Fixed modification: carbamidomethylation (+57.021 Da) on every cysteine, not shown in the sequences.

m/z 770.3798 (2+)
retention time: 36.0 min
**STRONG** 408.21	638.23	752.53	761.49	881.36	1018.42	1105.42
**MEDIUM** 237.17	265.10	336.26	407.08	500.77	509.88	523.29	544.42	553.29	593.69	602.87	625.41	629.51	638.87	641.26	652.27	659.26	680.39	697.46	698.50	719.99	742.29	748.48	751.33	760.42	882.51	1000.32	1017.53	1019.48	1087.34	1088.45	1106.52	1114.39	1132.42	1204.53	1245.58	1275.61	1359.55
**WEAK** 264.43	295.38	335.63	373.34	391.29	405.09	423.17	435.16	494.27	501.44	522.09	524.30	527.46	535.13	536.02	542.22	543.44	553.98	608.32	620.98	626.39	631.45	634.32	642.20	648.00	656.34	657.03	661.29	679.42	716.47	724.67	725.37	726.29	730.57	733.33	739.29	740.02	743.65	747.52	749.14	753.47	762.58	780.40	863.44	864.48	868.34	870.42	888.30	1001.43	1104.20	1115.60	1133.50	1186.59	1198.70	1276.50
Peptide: TYAVSHTQEDLNR[Label:13C(6)] (confident)
Chemical formula: C58[13C]6H100N20O24
Calculated mass: 1538.7421 Da
Matched intensity: 72%
Cleavages seen: 12 of 12
Protein match: UDP-glucuronosyltransferase 1A7 (Ugt1a7, Q6ZQM8)
Protein positions: 76-88
Organism: Mus musculus
Neutral mass: 1538.745 Da
Interpreted peaks: 237.17 -> a2 | 265.10 -> b2 | 336.26 -> b3 | 407.08 -> a4 | 408.21 -> y3 | 435.16 -> b4 | 494.27 -> a5 | 509.88 -> y8 2+ | 522.09 -> b5 | 523.29 -> y4 | 524.30 -> y4 iso1 | 544.42 -> y9-H2O 2+ | 553.29 -> y9 2+ | 602.87 -> y10 2+ | 629.51 -> y11-H2O 2+ | 638.23 -> y11 2+ | 641.26 -> b6-H2O | 652.27 -> y5 | 659.26 -> b6 | 719.99 -> y12 2+ | 742.29 -> b7-H2O | 760.42 -> b7 | 761.49 -> p-H2O 2+ | 780.40 -> y6 | 863.44 -> y7-H2O | 864.48 -> y7-H2O iso1 | 870.42 -> b8-H2O | 881.36 -> y7 | 882.51 -> y7 iso1 | 888.30 -> b8 | 1000.32 -> b9-NH3 | 1017.53 -> b9 | 1018.42 -> y8 | 1019.48 -> y8 iso1 | 1105.42 -> y9 | 1106.52 -> y9 iso1 | 1114.39 -> b10-H2O | 1132.42 -> b10 | 1133.50 -> b10 iso1 | 1186.59 -> y10-H2O | 1204.53 -> y10 | 1245.58 -> b11 | 1275.61 -> y11 | 1276.50 -> y11 iso1 | 1359.55 -> b12

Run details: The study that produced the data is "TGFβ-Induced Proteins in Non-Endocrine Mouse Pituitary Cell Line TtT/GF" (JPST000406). Species of origin: Mus musculus. Recorded for this sample: strain: TtT/GF; material: cultured cells; silac mix: vehicle (light) and SB431542 TGFβ receptor I inhibitor (heavy); fraction: fraction 8. Proteolysis: trypsin. Spectra were acquired on LTQ Orbitrap. The fragment scans are low resolution (about ±0.5 m/z).